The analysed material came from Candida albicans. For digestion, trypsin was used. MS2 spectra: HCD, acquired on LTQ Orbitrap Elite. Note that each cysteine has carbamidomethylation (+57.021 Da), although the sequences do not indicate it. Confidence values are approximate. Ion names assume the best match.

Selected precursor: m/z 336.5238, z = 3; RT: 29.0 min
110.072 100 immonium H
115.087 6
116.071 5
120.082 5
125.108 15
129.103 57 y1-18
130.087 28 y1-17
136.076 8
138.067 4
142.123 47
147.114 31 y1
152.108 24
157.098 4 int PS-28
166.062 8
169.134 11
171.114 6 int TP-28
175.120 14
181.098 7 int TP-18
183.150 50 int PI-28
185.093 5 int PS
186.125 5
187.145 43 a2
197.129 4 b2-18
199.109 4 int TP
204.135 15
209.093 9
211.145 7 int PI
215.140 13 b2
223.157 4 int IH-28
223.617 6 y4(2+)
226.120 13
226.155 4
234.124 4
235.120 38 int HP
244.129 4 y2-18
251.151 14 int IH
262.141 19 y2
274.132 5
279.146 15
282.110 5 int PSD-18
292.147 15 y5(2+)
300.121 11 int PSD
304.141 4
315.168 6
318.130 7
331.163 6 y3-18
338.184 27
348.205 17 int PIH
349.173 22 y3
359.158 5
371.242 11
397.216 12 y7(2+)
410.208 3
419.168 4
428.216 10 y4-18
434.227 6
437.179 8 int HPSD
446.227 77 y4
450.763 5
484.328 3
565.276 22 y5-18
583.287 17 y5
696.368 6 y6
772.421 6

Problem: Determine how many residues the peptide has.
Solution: A total of 9 residues.

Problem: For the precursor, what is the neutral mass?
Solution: The m/z less the proton mass (1.00728), all multiplied by 3, is 1006.550 Da.

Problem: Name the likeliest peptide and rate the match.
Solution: {"LTPIHPSDK": "confident"}

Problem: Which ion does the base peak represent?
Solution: m/z 110.072 is identified as immonium H, representing the immonium ion of histidine.

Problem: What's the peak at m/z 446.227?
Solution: m/z 446.227 corresponds to y4, i.e. the last 4 residues (PSDK), charge 1+.